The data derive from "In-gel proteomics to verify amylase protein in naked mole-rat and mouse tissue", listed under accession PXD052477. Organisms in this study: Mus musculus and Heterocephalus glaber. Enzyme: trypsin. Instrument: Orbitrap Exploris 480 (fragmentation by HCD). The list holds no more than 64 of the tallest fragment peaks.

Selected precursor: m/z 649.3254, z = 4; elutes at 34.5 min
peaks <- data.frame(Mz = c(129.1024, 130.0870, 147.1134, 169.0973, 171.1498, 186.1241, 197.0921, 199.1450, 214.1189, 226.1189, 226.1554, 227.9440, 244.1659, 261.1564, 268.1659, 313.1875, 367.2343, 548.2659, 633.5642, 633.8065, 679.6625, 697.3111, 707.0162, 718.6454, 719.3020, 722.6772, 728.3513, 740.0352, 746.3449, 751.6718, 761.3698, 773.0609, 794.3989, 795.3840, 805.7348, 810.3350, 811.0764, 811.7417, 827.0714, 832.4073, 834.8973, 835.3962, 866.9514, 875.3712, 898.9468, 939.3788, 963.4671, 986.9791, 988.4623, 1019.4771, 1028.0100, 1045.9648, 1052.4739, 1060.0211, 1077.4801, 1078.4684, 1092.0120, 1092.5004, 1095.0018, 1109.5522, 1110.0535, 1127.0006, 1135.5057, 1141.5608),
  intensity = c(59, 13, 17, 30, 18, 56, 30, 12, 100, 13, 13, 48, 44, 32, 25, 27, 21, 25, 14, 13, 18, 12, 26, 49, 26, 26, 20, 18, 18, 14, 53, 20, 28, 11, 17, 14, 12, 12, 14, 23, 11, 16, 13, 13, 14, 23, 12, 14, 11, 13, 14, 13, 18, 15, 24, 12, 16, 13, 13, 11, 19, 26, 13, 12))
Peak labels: 147.1134 = y1, 261.1564 = y2, 548.2659 = y5, 810.3350 = y7, 939.3788 = y8, 1052.4739 = y9, 834.8973 = y14^2, 898.9468 = y15^2, 963.4671 = y16^2, 1092.0120 = y18^2, 728.3513 = y18^3, 1141.5608 = y19^2, 761.3698 = y19^3, 794.3989 = y20^3, 832.4073 = y21^3, 214.1189 = b2, 313.1875 = b3, 129.1024 = y1-18, 130.0870 = y1-17, 988.4623 = y9-64, 1135.5057 = y10-64, 866.9514 = y15-64^2, 1060.0211 = y18-64^2, 1109.5522 = y19-64^2, 197.0921 = b2-17, 186.1241 = a2, 835.3962 = y14^2 M+1, 1110.0535 = y19-64^2 M+1
Rank 1: VNVVEQEKIDKLM(ox)IEM(ox)DGTENK (0.99)
Elemental formula: C108H184N28O41S2; Mass error: +4.2 ppm; Matched intensity: 50%; Cleavages seen: 13 of 21; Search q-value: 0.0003